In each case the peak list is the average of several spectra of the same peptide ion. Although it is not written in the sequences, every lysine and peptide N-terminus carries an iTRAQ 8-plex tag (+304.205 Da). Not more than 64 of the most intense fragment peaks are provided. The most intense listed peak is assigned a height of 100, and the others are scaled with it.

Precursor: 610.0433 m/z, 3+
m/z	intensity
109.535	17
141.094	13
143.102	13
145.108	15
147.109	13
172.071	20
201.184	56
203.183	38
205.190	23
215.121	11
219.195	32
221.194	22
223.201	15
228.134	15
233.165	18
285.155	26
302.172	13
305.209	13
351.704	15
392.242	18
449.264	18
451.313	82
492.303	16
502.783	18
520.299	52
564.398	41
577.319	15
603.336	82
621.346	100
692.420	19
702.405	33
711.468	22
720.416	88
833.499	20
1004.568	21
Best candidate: SGATVINGLFLK
Confidence: secure, 99%
Modifications: only the fixed ones; Theoretical neutral mass: 1827.1079 Da; Explained intensity: 66%; From protein: Geranylgeranyl diphosphate reductase, chloroplastic (CHLP, Q9CA67); Residues the ladder does not order: N7-G8
Fragment annotation: 621.346 (b4); 720.416 (b5); 603.336 (b4-18); 451.313 (y1); 520.299 (b3); 564.398 (y2); 702.405 (b5-18); 285.155 (internal-ING); 711.468 (y3); 1004.568 (b8); 172.071 (internal-NG); 833.499 (b6); 692.420 (a5); 449.264 (b2); 392.242 (b1); 492.303 (a3); 228.134 (internal-IN); 305.209 (intact tag)

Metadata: In terms of species, the sample is from Arabidopsis thaliana. Precursors were fragmented using HCD.